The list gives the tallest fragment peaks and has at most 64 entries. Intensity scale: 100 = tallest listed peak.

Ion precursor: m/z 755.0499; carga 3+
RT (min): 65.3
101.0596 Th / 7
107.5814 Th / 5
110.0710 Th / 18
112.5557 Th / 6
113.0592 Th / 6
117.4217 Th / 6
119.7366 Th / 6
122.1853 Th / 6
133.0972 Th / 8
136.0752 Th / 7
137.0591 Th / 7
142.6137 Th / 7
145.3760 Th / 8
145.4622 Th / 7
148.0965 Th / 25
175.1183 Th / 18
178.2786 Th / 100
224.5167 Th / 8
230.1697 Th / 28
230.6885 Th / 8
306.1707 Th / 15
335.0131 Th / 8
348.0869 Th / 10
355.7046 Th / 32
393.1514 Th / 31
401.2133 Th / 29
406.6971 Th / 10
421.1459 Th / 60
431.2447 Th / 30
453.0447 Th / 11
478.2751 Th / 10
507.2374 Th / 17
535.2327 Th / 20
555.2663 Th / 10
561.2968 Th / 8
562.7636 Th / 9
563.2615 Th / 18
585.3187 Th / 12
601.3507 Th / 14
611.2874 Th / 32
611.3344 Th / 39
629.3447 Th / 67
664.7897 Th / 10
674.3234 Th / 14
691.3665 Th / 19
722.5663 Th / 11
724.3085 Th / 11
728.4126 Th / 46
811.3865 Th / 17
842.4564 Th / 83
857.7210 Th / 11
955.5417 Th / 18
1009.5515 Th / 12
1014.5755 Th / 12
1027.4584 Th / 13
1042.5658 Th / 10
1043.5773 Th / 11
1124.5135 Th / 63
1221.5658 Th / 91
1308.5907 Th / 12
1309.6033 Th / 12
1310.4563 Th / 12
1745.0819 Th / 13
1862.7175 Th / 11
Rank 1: (tmt)-SGGPTVNLSPPSEHC(cam)IPER
Posterior probability: 0.99
PTMs: a TMT 6/10/11-plex tag on the N-terminus and carbamidomethylation on C15; Monoisotopic mass: 2262.1266 Da; Precursor error: +0.6 ppm; Intensity explained: 54%; Backbone bonds with an ion: 12 of 18; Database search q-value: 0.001; Measured neutral mass: 2262.128 Da; Order taken from the database: S1-G3, P4-T5, S12-E13, C15-I16, P17-E18
Interpreted peaks: 1221.5658 (y(10)), 842.4564 (b(7)), 629.3447 (b(5)), 1124.5135 (y(9)), 728.4126 (b(6)), 611.3344 (b(5)-H2O), 611.2874 (y(10)^2+), 431.2447 (b(3)), 401.2133 (y(3)), 230.1697 (whole tag), 955.5417 (b(8)), 175.1183 (y(1)), 110.0710 (imm H), 811.3865 (y(6)), 601.3507 (a(5)), 674.3234 (y(5)), 1027.4584 (y(8)), 1014.5755 (a(9)), 1309.6033 (y(11) 13C), 1308.5907 (y(11)), 724.3085 (internal-PSEHC(cam)I), 1043.5773 (b(9) 13C), 1042.5658 (b(9)), 562.7636 (y(9)^2+)

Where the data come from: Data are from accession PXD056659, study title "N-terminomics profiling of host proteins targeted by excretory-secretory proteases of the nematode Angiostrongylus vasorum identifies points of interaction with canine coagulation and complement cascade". Species listed for the study: Canis lupus familiaris and Angiostrongylus vasorum. Protease used: trypsin. The instrument in this experiment was Orbitrap Fusion Lumos; ions were fragmented by HCD.